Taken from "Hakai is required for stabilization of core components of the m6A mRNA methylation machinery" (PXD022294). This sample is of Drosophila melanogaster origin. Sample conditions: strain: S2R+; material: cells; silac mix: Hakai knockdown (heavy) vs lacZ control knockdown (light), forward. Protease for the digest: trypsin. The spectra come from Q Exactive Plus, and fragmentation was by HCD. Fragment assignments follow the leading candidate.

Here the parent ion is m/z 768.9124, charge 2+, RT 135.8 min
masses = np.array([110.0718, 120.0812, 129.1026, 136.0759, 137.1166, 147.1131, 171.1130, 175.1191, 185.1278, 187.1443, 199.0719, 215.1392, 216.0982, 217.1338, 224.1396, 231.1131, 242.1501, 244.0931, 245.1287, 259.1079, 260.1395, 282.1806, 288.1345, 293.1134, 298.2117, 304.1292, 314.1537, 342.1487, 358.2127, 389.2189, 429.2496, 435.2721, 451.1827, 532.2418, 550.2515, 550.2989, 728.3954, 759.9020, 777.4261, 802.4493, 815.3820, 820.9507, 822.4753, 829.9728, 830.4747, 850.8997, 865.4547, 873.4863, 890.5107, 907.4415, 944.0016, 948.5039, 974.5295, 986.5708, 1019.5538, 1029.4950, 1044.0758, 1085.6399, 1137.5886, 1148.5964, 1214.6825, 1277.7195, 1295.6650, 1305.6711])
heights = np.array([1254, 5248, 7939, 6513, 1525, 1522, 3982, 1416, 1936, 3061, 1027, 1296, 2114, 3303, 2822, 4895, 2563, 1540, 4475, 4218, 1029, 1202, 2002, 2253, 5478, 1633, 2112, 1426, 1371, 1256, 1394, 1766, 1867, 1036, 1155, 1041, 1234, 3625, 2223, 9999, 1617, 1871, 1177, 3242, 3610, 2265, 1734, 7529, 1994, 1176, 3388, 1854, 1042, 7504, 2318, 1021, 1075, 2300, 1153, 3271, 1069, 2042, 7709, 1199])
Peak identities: 175.12: y1; 435.27: y3; 550.30: y4; 777.43: y6; 890.51: y7; 1019.55: y8; 1148.60: y9; 1295.67: y10; 242.15: b2; 389.22: b3; 873.49: y7-NH3; 224.14: b2-H2O; 759.90: precursor-H2O++; 120.08: imm F
Leading candidate: [Acetyl]-AKFEELNLDLFR 0.80